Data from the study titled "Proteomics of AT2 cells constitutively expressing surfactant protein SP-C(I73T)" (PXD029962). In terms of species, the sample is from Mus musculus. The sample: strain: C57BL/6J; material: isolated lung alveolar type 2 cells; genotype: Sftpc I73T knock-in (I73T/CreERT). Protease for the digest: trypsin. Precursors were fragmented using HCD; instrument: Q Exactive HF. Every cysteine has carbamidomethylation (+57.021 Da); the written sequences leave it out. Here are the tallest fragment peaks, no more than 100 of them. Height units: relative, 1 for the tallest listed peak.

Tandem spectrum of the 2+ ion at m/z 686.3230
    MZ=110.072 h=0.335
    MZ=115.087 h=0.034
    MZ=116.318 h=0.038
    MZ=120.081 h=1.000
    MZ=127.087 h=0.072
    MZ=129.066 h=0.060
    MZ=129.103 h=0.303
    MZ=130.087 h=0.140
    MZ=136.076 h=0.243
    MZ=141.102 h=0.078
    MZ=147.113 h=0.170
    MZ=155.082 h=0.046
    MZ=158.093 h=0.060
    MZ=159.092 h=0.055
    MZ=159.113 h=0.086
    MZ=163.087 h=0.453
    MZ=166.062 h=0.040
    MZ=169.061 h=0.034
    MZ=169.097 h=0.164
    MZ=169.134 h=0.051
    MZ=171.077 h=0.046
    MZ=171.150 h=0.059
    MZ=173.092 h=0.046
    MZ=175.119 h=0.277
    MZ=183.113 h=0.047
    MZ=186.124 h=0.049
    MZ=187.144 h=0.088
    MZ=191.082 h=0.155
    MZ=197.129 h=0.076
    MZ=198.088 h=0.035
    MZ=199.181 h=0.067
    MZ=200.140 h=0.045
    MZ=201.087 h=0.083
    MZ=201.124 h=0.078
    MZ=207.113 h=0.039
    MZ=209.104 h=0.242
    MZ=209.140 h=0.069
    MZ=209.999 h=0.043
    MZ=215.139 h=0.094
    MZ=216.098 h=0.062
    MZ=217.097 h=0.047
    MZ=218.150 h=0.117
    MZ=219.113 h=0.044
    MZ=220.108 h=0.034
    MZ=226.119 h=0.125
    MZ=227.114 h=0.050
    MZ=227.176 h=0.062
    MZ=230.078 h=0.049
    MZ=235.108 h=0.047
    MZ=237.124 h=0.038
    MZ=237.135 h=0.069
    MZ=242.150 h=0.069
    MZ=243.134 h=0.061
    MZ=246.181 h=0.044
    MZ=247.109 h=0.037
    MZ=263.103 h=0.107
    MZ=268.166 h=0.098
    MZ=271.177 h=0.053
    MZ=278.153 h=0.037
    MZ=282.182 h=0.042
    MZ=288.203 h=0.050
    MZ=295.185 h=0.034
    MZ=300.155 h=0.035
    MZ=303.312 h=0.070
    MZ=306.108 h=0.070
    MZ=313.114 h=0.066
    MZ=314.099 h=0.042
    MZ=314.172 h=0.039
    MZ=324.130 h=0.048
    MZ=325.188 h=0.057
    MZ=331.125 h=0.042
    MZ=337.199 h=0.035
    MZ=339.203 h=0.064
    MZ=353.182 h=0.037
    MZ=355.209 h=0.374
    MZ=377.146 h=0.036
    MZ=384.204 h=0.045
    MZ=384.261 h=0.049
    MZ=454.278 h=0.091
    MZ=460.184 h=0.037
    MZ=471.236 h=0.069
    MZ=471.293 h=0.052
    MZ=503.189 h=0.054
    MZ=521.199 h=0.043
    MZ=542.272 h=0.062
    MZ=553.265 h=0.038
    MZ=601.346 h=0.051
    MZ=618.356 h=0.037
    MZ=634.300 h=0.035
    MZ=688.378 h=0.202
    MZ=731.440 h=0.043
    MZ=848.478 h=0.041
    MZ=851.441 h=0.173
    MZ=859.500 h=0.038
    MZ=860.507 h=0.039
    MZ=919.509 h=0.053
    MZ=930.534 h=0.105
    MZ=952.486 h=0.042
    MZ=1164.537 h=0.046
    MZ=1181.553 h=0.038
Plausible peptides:
- (+43.01)-FDNTYSFVHAK (confidence 90%)
Mods: carbamylation on the N-terminus; Chemical formula: C63H86N16O19; Calculated monoisotopic mass: 1370.6255 Da; Matched intensity: 57%; Bond coverage: 10 of 10; Protein match: SEC14-like 3 (S. cerevisiae) (Sec14l3, Q5SQ27); Residues: 366-376; Organism: Mus musculus; Order not shown by the fragments: none
Marked peaks:
110.072	imm. H
120.081	imm. F
129.103	y1-H2O
130.087	y1-NH3
136.076	imm. Y
147.113	y1
163.087	a1
191.082	b1
198.088	internal-NT-H2O
200.140	y2-H2O
201.124	y2-NH3
207.113	internal-SF-CO
209.104	internal-HA
209.140	internal-VH-CO
216.098	internal-NT
217.097	internal-SF-H2O
218.150	y2
230.078	internal-DN
235.108	internal-SF
237.135	internal-VH
306.108	b2
313.114	internal-DNT-H2O
331.125	internal-DNT
337.199	y3-H2O
355.209	y3
384.204	internal-FVH
454.278	y4
471.236	internal-SFVH
503.189	b4-H2O
521.199	b4
601.346	y5
688.378	y6
851.441	y7
952.486	y8
1164.537	y10-NH3
1181.553	y10